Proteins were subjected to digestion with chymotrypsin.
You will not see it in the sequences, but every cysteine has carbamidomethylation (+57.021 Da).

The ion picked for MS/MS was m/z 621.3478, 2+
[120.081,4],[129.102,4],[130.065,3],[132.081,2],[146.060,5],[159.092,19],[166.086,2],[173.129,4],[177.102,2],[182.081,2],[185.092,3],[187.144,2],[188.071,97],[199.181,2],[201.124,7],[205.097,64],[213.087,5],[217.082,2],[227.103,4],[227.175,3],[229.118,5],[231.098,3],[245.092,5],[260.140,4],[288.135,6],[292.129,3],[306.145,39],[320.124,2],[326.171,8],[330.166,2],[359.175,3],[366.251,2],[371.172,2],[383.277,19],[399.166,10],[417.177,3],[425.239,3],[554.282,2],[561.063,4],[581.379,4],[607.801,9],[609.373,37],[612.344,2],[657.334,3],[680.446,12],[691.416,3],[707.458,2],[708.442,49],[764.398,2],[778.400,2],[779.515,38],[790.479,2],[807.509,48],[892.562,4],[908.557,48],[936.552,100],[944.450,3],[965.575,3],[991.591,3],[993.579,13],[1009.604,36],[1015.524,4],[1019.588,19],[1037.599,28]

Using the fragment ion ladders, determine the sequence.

Given a precursor m/z of 621.3478 and a charge of 2+, the neutral mass equals 1240.681 Da.

For the y series, read from the C-terminus and start from water plus a proton (19.018):
y1 205.097: +186.079 = W
y2 306.145: +101.048 = T
y(n) 1015.524: +709.379 = a stretch of undetermined residues
Between the last y ion and the whole peptide (MH+): 226.16 = perhaps L/I + L/I

The b-ion series, read from the N-terminus, with a start of 1.007 (one proton):
b2 227.175: +226.168 = perhaps L/I + L/I
b3 383.277: +156.102 = R
b5 609.373: +226.096 = a gap that may be E + P (this step gives no order)
b6 708.442: +99.069 = V
b7 807.509: +99.067 = V
b8 936.552: +129.043 = E
b9 1037.599: +101.047 = T
Last b ion to whole peptide (MH+, less water): 186.08 = W

What the steps support is [226.168 Da]R[226.096 Da]VVETW; they leave the rest open.

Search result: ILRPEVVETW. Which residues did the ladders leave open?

- IL: calculated 226.168, observed 226.168
- PE: calculated 226.095, observed 226.096
Total: 1240.682 Da calculated, 1240.681 Da from the precursor.

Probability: 99%
Peak annotations:
- b8, 936.552
- y1, 205.097
- b6, 708.442
- a8, 908.557
- b7, 807.509
- y2, 306.145
- a7, 779.515
- b5, 609.373
- a9, 1009.604
- b9, 1037.599
- b3, 383.277
- imm(W), 159.092
- b9-H2O, 1019.588
- a6, 680.446
- internal PEV, 326.171
- internal EV-CO, 201.124
- y2-H2O, 288.135
- internal ET-H2O, 213.087
- internal EV, 229.118
- internal PE, 227.103
- y8, 1015.524
- a5, 581.379
- b6-NH3, 691.416
- y3-H2O, 417.177
- internal ET, 231.098
- internal PEVV, 425.239
- b2, 227.175
- precursor-H2O²⁺, 612.344
- internal VET, 330.166
- b3-NH3, 366.251
- b7-NH3, 790.479
- internal PEVVE, 554.282
- a2, 199.181